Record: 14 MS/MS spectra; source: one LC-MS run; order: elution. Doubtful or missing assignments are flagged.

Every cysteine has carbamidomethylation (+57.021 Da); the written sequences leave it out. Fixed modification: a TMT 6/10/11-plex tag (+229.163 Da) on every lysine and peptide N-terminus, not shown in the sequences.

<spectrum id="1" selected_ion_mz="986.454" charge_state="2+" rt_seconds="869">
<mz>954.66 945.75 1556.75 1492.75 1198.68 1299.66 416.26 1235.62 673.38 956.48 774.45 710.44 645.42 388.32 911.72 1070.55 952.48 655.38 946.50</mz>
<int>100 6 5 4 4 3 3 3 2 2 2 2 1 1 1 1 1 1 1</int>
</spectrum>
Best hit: GEP[+15.9949]GSPGENGAP[+15.9949]GQM[+15.9949]GPR, probability 25% or GEP[+15.9949]GSPGENGAP[+15.9949]GQMGP[+15.9949]R, probability 10%
Localization is not certain.
Assigned peaks (top candidate): {"a2+": 388.32, "b2+": 416.26, "a5+": 645.42, "b5-H2O+": 655.38, "b5+": 673.38, "y7+": 774.45, "b8+": 956.48, "b9+": 1070.55, "b11+": 1198.68, "y13+": 1299.66, "y16+": 1556.75}

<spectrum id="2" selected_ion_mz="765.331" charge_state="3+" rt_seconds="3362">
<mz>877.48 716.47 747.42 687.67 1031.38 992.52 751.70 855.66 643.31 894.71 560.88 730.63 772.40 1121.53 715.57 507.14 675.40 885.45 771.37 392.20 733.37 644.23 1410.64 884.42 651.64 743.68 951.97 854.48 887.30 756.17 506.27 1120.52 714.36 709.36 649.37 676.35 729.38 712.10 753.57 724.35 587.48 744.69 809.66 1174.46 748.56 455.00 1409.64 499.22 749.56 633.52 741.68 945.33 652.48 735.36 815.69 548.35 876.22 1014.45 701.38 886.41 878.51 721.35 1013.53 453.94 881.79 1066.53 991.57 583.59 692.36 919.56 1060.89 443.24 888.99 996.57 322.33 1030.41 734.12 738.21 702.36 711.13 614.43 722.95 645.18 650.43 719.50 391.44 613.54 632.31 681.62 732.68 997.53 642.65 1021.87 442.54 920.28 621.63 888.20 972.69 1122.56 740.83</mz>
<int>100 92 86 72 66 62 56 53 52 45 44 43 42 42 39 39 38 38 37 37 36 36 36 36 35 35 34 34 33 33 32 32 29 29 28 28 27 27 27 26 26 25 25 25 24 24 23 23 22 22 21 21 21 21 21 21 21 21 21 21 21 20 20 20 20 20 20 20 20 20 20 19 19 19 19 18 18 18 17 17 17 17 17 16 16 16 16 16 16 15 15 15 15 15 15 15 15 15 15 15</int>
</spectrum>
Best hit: TGCTDINECEIGAHN[+0.9840]CGR, probability 65% or TGCTDIN[+0.9840]ECEIGAHNCGR, probability 30%
Localization is not certain.
Assigned peaks (top candidate): {"y3+": 392.20, "y8++": 443.24, "y4+": 507.14, "b3+": 548.35, "b4+": 649.37, "y12++": 709.36, "y7+": 772.40, "b6+": 877.48, "b6+ isotope": 878.51, "y8+": 885.45, "y8+ isotope": 886.41, "b14++": 894.71, "b15++": 951.97, "b7+": 991.57, "y9+": 1014.45, "b8+": 1120.52, "y10+": 1174.46, "b10+": 1409.64}

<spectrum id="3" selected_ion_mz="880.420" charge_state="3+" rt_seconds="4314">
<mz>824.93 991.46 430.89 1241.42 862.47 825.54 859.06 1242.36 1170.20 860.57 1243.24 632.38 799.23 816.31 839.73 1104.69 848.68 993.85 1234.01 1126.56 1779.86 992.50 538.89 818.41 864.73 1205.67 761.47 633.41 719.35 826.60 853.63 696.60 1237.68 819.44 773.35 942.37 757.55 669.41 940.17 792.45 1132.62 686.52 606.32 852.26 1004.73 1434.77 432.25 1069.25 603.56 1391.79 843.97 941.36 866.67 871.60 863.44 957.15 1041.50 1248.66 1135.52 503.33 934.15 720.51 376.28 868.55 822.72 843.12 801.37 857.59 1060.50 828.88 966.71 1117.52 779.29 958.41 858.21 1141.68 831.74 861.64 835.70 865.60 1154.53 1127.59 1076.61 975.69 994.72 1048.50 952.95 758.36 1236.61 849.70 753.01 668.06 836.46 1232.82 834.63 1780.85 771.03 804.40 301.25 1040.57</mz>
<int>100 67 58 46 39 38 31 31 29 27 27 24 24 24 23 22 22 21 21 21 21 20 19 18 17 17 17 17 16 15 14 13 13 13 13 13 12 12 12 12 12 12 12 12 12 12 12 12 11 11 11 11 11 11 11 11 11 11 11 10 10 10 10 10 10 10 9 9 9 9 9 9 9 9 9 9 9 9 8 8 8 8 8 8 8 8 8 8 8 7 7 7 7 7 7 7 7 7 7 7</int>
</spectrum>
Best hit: AMAEEDN[+0.9840]GSIGEETDSSPGRK, probability 98%
Assigned peaks: {"b1+": 301.25, "y1+": 376.28, "y6++": 430.89, "b2+": 432.25, "b3+": 503.33, "y8++": 538.89, "y9++": 603.56, "b4+": 632.38, "y10++": 668.06, "y4-NH3+": 669.41, "y4+": 686.52, "y11++": 696.60, "y12++": 753.01, "b5+": 761.47, "y5+ or b13-H2O++": 773.35, "y14++": 824.93, "y6+": 860.57, "y6+ isotope": 861.64, "b16++": 934.15, "y16++": 940.17, "y7+": 975.69, "b7+": 991.46, "b7+ isotope": 992.50, "y17++": 1004.73, "b8+": 1048.50, "y18++": 1069.25, "y8+": 1076.61, "y19++": 1104.69, "b9-H2O+": 1117.52, "b20++": 1132.62, "b9+": 1135.52, "y20++": 1170.20, "y9+": 1205.67, "b10+": 1248.66, "y11+": 1391.79, "b12+": 1434.77, "b15+": 1779.86, "b15+ isotope": 1780.85}

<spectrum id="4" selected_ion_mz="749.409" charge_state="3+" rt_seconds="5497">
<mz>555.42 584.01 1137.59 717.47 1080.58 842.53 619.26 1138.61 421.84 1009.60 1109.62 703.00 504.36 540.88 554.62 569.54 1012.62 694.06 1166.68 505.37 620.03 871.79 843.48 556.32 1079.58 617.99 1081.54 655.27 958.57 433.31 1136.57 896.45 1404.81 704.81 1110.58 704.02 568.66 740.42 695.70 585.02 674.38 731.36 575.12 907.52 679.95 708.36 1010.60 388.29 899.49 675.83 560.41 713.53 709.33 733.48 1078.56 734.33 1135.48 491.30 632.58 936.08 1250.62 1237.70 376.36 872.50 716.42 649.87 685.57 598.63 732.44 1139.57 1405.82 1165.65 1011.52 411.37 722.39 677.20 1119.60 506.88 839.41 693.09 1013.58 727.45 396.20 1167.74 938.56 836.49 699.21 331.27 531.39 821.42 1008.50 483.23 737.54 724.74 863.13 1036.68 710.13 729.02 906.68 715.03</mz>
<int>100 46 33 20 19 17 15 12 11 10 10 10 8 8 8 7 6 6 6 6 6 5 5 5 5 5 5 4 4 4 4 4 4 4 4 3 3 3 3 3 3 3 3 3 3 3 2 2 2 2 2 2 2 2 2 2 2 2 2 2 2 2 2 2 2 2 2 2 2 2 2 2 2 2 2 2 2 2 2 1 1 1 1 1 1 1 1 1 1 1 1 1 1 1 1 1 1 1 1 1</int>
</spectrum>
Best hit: TGPP[+15.9949]GPSGIAGPP[+15.9949]GPP[+15.9949]GAAGK, probability 65% or TGP[+15.9949]PGPSGIAGPP[+15.9949]GPP[+15.9949]GAAGK, probability 5%
Localization is not certain.
Assigned peaks (top candidate): {"b2+": 388.29, "y7++": 421.84, "y2+": 433.31, "y3+": 504.36, "b10++": 540.88, "y10++": 555.42, "b11-H2O++": 560.41, "y11++": 584.01, "b12++": 617.99, "y12++": 619.26, "b5+": 655.27, "b13++": 674.38, "y13++": 675.83, "b14++": 703.00, "y7+": 842.53, "y7+ isotope": 843.48, "b8+": 896.45, "y8+": 899.49, "b19++": 907.52, "y20++": 958.57, "b9+": 1009.60, "b9+ isotope": 1010.60, "y9+": 1012.62, "y9+ isotope": 1013.58, "b10+": 1080.58, "b10+ isotope": 1081.54, "y10+": 1109.62, "y10+ isotope": 1110.58, "b11+": 1137.59, "b11+ isotope": 1138.61, "y11+": 1166.68, "y11+ isotope": 1167.74, "b14+": 1404.81, "b14+ isotope": 1405.82}

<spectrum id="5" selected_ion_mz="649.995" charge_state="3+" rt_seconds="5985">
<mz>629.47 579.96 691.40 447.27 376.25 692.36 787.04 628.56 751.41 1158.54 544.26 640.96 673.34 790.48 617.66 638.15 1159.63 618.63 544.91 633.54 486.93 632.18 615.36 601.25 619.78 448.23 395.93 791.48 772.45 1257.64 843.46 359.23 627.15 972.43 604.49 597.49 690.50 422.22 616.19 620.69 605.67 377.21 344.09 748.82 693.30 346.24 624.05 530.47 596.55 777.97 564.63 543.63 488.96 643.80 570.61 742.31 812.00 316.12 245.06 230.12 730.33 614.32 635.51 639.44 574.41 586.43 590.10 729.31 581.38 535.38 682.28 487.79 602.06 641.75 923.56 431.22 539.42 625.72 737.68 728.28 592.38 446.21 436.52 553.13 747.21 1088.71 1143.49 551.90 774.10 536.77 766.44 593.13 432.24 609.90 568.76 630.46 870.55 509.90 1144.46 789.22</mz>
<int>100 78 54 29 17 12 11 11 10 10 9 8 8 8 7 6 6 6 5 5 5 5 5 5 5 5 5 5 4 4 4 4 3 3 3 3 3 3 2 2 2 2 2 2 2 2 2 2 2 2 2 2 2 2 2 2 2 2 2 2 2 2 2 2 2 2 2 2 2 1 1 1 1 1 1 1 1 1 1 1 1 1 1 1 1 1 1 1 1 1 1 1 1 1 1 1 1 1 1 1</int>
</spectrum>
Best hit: EPCGGLEDAVN[+0.9840]EAK, probability 95%
Assigned peaks: {"y4++": 346.24, "y1+": 376.25, "y1+ isotope": 377.21, "y5++": 395.93, "y2+": 447.27, "y2+ isotope": 448.23, "b7++": 486.93, "b8++ or y8-H2O++": 544.26, "b9++": 579.96, "b10++": 629.47, "b4+": 673.34, "y4+": 691.40, "y4+ isotope": 692.36, "b12++": 751.41, "y5-H2O+": 772.45, "b13++": 787.04, "y5+": 790.48, "y5+ isotope": 791.48, "b7+": 972.43, "b9+": 1158.54, "b9+ isotope": 1159.63, "b10+": 1257.64}

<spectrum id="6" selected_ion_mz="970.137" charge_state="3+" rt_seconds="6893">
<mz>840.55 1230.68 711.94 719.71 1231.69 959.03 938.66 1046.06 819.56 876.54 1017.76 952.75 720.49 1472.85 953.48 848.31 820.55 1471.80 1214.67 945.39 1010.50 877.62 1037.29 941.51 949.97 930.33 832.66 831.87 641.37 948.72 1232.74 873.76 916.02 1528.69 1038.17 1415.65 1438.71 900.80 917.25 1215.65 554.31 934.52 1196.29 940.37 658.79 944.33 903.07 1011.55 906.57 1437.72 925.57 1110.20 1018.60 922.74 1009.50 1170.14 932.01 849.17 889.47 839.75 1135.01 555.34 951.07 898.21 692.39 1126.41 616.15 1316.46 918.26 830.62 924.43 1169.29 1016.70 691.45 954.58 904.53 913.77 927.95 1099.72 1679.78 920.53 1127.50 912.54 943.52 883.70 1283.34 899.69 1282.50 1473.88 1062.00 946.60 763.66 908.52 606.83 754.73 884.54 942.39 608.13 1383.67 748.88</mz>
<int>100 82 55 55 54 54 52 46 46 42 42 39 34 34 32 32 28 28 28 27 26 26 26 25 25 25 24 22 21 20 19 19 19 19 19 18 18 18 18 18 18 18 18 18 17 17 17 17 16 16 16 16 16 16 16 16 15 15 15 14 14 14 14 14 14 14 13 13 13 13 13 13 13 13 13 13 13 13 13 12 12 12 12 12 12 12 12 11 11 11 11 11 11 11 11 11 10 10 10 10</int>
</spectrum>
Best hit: GFSGLQGPP[+15.9949]GSPGSP[+15.9949]GEQGPSGASGPAGPR, probability 20% or GFSGLQGPPGSP[+15.9949]GSP[+15.9949]GEQGPSGASGPAGPR, probability 15%
Localization is not certain.
Assigned peaks (top candidate): {"y6+": 554.31, "y7+": 641.37, "b5+": 691.45, "y16++": 719.71, "b6+": 819.56, "b6+ isotope": 820.55, "b7+": 876.54, "b7+ isotope": 877.62, "y20++": 883.70, "b18++": 949.97, "y11+": 953.48, "y11+ isotope": 954.58, "y12+": 1010.50, "y12+ isotope": 1011.55, "b11+": 1230.68, "b11+ isotope": 1231.69, "y16+": 1437.72, "y16+ isotope": 1438.71, "b14+": 1471.80}

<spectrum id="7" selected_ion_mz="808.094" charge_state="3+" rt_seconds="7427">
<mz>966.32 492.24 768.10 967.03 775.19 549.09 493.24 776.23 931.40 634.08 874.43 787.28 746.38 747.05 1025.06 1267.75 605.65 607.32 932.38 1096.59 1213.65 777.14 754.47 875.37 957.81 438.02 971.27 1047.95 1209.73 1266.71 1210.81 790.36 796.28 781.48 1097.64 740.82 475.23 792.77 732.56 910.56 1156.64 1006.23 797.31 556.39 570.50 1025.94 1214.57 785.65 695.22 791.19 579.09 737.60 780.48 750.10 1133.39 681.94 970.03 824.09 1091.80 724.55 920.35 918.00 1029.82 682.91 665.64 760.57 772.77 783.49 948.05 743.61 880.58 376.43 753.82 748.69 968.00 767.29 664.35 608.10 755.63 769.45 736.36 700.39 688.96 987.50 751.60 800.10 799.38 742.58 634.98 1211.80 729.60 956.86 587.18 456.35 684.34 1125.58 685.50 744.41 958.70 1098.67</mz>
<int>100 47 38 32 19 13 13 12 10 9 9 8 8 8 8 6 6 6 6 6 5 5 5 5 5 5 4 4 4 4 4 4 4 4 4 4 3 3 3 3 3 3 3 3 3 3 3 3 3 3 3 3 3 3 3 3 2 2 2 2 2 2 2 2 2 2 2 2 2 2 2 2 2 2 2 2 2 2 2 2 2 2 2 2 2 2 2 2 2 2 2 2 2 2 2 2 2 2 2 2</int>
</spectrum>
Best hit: RGLP[+15.9949]GALGEIGPQGPP[+15.9949]GDP[+15.9949]GFR, probability 70%
Assigned peaks: {"y4+": 492.24, "y4+ isotope": 493.24, "b9++": 549.09, "b3+": 556.39, "b11++": 634.08, "b13++": 746.38, "b14++": 775.19, "b6-NH3+": 780.48, "y8+": 874.43, "y8+ isotope": 875.37, "b7+": 910.56, "y9+": 931.40, "y9+ isotope": 932.38, "b18++": 966.32, "b9+": 1096.59, "b9+ isotope": 1097.64, "b10+": 1209.73, "b10+ isotope": 1210.81, "b11+": 1266.71}

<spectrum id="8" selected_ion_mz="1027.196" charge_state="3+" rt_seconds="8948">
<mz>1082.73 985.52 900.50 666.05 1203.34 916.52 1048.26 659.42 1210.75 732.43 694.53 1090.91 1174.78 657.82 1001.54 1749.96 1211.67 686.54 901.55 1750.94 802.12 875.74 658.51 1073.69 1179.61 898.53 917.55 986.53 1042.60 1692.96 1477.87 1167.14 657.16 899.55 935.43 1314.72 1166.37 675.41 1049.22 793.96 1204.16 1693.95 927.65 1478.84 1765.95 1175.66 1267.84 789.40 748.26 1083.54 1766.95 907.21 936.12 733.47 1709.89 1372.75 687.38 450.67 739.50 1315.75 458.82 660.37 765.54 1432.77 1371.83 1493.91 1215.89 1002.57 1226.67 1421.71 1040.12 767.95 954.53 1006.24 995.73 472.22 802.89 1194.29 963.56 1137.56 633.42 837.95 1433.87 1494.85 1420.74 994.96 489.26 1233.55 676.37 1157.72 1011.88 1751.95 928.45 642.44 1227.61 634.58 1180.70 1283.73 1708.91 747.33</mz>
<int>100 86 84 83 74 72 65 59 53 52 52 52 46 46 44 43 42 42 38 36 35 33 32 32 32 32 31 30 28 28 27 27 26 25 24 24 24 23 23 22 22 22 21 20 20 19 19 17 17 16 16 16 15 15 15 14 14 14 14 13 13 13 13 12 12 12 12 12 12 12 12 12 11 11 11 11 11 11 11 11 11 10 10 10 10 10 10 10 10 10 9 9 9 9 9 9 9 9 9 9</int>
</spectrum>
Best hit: GSDGSVGPVGP[+15.9949]AGPIGSAGPP[+15.9949]GFP[+15.9949]GAP[+15.9949]GP[+15.9949]K, probability 20% or GSDGSVGPVGPAGP[+15.9949]IGSAGPP[+15.9949]GFP[+15.9949]GAP[+15.9949]GP[+15.9949]K, probability 10% or GSDGSVGP[+15.9949]VGPAGPIGSAGPP[+15.9949]GFP[+15.9949]GAP[+15.9949]GP[+15.9949]K, probability 5%
Localization is not certain.
Assigned peaks (top candidate): {"y2+ or b3+": 489.26, "b5+": 633.42, "y4-NH3+ or b13++": 642.44, "y11++": 657.82, "y4+": 659.42, "y4+ isotope": 660.37, "y12++": 686.54, "b6+": 732.43, "b6+ isotope": 733.47, "b15++": 747.33, "y14++": 765.54, "b7+": 789.40, "y15++": 793.96, "y7+": 900.50, "y7+ isotope": 901.55, "y18++": 927.65, "b9+": 985.52, "b9+ isotope": 986.53, "b10+": 1042.60, "y21++": 1048.26, "b23++": 1090.91, "y24++": 1174.78, "b12+": 1226.67, "b12+ isotope": 1227.61, "y26++ or b27++": 1267.84, "b13+": 1283.73, "y11+": 1314.72, "y11+ isotope": 1315.75, "y12+": 1371.83, "b15+": 1493.91, "b15+ isotope": 1494.85, "b18+": 1708.91, "b19+": 1765.95, "b19+ isotope": 1766.95}

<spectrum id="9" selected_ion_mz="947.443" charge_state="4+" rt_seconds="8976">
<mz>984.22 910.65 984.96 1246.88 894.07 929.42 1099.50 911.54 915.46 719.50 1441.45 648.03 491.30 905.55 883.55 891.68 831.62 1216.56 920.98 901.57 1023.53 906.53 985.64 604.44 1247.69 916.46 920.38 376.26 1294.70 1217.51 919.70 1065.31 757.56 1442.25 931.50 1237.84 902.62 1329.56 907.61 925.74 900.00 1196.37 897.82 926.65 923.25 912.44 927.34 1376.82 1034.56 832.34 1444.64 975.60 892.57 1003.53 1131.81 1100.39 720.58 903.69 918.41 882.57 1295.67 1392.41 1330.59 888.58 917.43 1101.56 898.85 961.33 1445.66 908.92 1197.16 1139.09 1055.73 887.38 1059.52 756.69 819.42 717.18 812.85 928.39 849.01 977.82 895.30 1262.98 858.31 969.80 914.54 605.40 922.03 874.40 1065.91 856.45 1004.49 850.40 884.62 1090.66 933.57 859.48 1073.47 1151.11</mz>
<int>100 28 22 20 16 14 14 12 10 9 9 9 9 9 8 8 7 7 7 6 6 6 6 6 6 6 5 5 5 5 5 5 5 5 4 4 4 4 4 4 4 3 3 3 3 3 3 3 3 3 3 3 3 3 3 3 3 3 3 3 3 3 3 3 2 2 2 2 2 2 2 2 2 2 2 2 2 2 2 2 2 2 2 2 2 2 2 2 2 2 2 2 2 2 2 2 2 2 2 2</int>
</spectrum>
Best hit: EGDTQNEPSGEAHSLGQPPDDTPYEWDLDK at M+1, probability 95%
Assigned peaks: {"y1+": 376.26, "y2+": 491.30, "y3+": 604.44, "y3+ isotope": 605.40, "y8++": 648.03, "y4+": 719.50, "y4+ isotope": 720.58, "y5+": 905.55, "y5+ isotope": 906.53, "y13++": 910.65, "b17++": 984.22, "b7+": 1003.53, "b7+ isotope": 1004.49, "y6+": 1034.56, "y16++": 1059.52, "b22++": 1246.88, "y8+": 1294.70, "y8+ isotope": 1295.67, "b25++": 1441.45, "b12+": 1444.64, "b12+ isotope": 1445.66}

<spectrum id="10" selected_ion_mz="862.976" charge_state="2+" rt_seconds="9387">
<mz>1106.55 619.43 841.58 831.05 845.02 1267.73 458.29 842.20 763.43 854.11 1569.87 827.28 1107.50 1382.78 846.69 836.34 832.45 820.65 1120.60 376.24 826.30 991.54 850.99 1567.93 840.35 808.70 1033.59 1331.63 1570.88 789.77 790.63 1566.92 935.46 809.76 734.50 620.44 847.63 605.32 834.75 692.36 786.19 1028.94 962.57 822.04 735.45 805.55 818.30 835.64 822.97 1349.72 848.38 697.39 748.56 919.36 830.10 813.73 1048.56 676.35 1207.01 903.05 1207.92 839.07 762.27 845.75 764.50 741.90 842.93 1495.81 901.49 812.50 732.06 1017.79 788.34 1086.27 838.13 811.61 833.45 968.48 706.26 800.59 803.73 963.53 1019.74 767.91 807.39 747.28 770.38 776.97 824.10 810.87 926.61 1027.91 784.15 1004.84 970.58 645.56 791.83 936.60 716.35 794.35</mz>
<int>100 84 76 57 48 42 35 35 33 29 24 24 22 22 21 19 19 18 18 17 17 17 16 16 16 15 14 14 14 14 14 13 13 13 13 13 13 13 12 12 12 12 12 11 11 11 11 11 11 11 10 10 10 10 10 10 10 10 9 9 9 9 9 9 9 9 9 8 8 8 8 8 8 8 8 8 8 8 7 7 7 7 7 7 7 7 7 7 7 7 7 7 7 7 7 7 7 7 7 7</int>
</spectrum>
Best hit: LDFSAVEN[+0.9840]GSVK, probability 99%
Assigned peaks: {"y1+": 376.24, "b2+": 458.29, "b3+": 605.32, "y4+": 619.43, "y4+ isotope": 620.44, "b4+": 692.36, "y5-H2O+": 716.35, "y5+": 734.50, "b5+": 763.43, "b5+ isotope": 764.50, "precursor-H2O++": 854.11, "y7+": 962.57, "b7+": 991.54, "y8+": 1033.59, "b8+": 1106.55, "b8+ isotope": 1107.50, "y9+": 1120.60, "y10+": 1267.73, "b11-H2O+": 1331.63, "b11+": 1349.72, "y11+": 1382.78}

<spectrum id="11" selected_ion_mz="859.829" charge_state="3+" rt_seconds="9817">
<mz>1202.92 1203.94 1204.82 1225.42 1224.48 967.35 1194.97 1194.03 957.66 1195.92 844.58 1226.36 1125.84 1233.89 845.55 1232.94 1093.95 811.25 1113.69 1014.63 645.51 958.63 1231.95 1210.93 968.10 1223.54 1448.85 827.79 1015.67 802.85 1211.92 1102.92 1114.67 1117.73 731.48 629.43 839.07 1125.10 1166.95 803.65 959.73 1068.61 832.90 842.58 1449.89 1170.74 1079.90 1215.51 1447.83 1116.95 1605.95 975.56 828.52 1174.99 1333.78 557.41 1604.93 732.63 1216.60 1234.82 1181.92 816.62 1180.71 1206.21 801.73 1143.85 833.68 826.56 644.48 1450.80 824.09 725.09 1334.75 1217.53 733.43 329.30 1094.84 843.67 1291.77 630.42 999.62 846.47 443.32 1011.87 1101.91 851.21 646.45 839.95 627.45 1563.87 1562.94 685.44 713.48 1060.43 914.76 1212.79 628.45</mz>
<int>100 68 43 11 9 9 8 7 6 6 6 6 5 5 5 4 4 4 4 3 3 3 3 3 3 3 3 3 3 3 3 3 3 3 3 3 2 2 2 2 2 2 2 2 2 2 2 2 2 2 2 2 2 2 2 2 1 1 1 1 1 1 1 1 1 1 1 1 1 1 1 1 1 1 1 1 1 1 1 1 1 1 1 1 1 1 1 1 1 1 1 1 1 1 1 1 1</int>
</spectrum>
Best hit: VNNSSLIGVGYTQTLRP[+15.9949]GVK, probability 40%
Assigned peaks: {"y4+": 645.51, "y4+ isotope": 646.45, "b5+": 731.48, "b5+ isotope": 732.63, "y13++": 811.25, "b6+": 844.58, "b7+": 957.66, "b7+ isotope": 958.63, "b16++": 967.35, "b8+": 1014.63, "b9+": 1113.69, "b9+ isotope": 1114.67, "y19++": 1125.10}

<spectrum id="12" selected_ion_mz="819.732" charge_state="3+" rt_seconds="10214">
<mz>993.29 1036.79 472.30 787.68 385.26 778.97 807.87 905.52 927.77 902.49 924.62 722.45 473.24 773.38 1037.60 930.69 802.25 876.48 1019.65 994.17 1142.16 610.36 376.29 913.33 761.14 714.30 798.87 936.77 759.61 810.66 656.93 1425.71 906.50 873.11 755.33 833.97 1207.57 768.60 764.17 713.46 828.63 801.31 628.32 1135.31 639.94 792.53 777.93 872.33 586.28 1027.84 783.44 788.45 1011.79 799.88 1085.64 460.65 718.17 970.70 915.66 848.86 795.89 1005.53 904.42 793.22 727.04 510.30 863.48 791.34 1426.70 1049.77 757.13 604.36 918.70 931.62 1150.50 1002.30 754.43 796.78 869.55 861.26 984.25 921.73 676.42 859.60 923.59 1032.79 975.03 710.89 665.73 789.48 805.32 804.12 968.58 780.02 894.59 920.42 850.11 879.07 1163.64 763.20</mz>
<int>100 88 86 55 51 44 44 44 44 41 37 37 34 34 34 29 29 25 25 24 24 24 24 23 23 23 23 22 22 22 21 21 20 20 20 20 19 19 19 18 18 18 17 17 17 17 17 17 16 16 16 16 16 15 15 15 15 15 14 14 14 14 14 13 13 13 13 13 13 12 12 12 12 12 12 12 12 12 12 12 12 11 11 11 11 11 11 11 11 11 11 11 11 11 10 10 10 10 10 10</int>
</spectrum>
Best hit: STEESLSEDAFTESELSPIR at M+1, probability 90%
Assigned peaks: {"y3+": 385.26, "y4+": 472.30, "y4+ isotope": 473.24, "b10++": 639.94, "b4+": 676.42, "b11++": 713.46, "y6+": 714.30, "b12++": 764.17, "y7-H2O+": 783.44, "y7+": 801.31, "b13++": 828.63, "b6+": 876.48, "b15-H2O++": 927.77, "y8+": 930.69, "y8+ isotope": 931.62, "b15++": 936.77, "b16++": 993.29, "b17++": 1036.79, "b9+": 1207.57, "b11+": 1425.71, "b11+ isotope": 1426.70}

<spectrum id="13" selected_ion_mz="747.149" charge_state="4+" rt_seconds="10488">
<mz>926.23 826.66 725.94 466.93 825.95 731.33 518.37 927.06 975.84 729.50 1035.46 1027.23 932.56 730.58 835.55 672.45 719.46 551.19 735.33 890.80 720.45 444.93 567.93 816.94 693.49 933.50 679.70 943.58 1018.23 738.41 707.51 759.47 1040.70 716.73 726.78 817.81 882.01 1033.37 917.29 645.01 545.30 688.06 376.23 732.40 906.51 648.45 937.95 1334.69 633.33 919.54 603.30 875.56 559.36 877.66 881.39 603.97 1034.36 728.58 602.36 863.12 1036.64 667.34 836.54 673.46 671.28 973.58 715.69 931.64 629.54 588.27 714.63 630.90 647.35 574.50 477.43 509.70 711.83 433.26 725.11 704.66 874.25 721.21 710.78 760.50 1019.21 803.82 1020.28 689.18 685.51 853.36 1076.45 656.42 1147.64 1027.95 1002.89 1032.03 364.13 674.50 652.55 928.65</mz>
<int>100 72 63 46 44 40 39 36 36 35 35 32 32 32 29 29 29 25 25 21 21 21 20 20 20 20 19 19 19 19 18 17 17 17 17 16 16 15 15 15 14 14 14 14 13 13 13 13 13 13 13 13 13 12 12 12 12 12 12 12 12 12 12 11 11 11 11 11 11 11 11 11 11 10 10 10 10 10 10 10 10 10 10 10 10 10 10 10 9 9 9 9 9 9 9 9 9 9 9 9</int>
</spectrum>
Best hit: ISEISM[+15.9949]EVAEPGHVLAGSPPAHLIER at M+1, probability 99%
Assigned peaks: {"y8++": 466.93, "b3+": 559.36, "y5+": 667.34, "b4+": 672.45, "b4+ isotope": 673.46, "y6+": 738.41, "b5+": 759.47, "b5+ isotope": 760.50, "y16++": 825.95, "y7+": 835.55, "y7+ isotope": 836.54, "b14++": 863.12, "y17++": 890.80, "b6+": 906.51, "b15++": 919.54, "y18++": 926.23, "y8+": 932.56, "y8+ isotope": 933.50, "y19++": 975.84, "b18++": 1027.23, "b7+": 1035.46, "b7+ isotope": 1036.64, "y10+": 1076.45, "y11+": 1147.64, "b10+": 1334.69}

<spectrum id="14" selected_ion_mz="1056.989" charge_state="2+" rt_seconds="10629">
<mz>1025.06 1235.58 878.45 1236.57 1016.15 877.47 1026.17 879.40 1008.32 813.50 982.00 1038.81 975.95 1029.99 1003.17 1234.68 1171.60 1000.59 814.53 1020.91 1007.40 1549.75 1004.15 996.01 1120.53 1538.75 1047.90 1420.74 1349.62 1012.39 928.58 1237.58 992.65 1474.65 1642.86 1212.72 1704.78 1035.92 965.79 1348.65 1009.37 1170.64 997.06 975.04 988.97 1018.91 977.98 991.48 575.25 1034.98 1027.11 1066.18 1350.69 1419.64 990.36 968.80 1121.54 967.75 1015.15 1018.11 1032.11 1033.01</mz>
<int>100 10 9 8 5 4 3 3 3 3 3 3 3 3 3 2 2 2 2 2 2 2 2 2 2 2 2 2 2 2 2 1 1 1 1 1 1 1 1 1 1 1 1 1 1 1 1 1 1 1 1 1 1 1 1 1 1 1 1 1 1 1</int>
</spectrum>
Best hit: DTEGMDEIDLAEM[+15.9949]ELR at M+1, probability 90%
Assigned peaks: {"y7+": 877.47, "b6+": 878.45, "b6+ isotope": 879.40, "b7+": 1007.40, "y10+": 1234.68, "b9+": 1235.58, "b9+ isotope": 1236.57}

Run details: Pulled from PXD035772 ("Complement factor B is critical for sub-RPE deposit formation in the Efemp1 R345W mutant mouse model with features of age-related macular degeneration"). The sample comes from Mus musculus. Proteins were cut into peptides with trypsin. Spectra were acquired by CID fragmentation; the instrument was Orbitrap Fusion Lumos. Expect fragment mass errors of up to 0.5 m/z.